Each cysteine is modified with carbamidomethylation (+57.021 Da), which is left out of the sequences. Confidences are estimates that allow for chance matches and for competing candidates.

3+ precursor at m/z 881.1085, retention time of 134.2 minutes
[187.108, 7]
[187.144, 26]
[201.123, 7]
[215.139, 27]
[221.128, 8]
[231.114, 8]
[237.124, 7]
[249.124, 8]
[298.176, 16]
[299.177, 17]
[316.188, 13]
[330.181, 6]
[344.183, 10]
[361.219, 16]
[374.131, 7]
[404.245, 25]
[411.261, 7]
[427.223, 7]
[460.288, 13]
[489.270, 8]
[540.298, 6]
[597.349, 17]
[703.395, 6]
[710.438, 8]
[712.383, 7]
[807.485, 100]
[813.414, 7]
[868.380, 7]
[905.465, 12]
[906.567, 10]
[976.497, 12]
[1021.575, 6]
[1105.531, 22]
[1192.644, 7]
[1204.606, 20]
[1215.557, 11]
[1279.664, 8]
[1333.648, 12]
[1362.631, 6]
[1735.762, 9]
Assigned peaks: 361.219 is y3 +SVR | 460.288 is y4 +V | 597.349 is y5 +H | 299.177 is y5^2+ | 710.438 is y6 +L | 807.485 is y7 +P | 404.245 is y7^2+ | 906.567 is y8 +V | 1021.575 is y9 +D | 1192.644 is y11 +GN | 1279.664 is y12 +S | 249.124 is b2 +FT | 712.383 is b6 | 813.414 is b7 +T | 1215.557 is b11 | 1362.631 is b12 +F | 1735.762 is b16 | 868.380 is b16^2+ | 231.114 is b2-H2O | 330.181 is b3-H2O | 221.128 is a2 | 187.108 is int VS | 201.123 is int TV | 374.131 is int SGND
Call: FTVNLHTN[+0.9840]TADFSGNDVPLHVSVR - fair, 80%; else FTVN[+0.9840]LHTNTADFSGNDVPLHVSVR - speculative, 10%
The doubt is over which residue is modified.

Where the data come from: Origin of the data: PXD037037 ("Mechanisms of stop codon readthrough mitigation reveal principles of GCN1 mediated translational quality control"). Organisms in this study: Caenorhabditis elegans and Homo sapiens. For digestion, trypsin was used. Instrument and fragmentation method: Q Exactive HF, HCD.